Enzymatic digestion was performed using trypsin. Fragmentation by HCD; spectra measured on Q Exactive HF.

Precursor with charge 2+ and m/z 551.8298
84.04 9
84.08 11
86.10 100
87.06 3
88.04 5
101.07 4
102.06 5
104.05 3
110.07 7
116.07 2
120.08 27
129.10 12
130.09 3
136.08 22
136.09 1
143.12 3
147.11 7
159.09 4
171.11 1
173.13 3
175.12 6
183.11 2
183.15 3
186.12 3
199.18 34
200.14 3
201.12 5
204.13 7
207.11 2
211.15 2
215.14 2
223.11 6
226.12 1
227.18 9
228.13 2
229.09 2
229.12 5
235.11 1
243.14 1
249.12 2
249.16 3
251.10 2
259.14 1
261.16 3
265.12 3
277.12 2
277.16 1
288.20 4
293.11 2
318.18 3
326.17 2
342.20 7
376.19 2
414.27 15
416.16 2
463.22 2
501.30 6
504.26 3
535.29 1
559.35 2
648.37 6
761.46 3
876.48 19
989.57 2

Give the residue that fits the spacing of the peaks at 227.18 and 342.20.
The difference is 115.02, which corresponds to aspartate (D), residue mass 115.03.

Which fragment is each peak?
y1 +K = 147.11, y2 +G = 204.13, y4 +PI = 414.27, y5 +S = 501.30, y6 +F = 648.37, y7 +L = 761.46, y8 +D = 876.48, y9 +I = 989.57, b2 +II = 227.18, b3 +D = 342.20, y1-H2O = 129.10, y1-NH3 = 130.09, y2-H2O = 186.12, a2 = 199.18, int(IG-CO) = 143.12, int(IG) = 171.11, int(PI-CO) = 183.15, int(ID-CO) = 201.12, int(FS-CO) = 207.11, int(PI) = 211.15, int(ID) = 229.12, int(FS) = 235.11, int(LF) = 261.16, int(DLF) = 376.19, int(DLFS) = 463.22, imm(K-NH3) = 84.08, imm(L/I) = 86.10, imm(D) = 88.04, imm(F) = 120.08

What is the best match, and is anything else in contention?
IIDLFSPIGK
Conf.: confident, 99%
Alternative assignments: none in contention

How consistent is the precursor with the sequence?
From the calculated m/z, 551.8290, an error of +1.5 ppm follows.

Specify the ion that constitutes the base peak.
m/z 86.10 corresponds to imm(L/I), i.e. the immonium ion of leucine or isoleucine.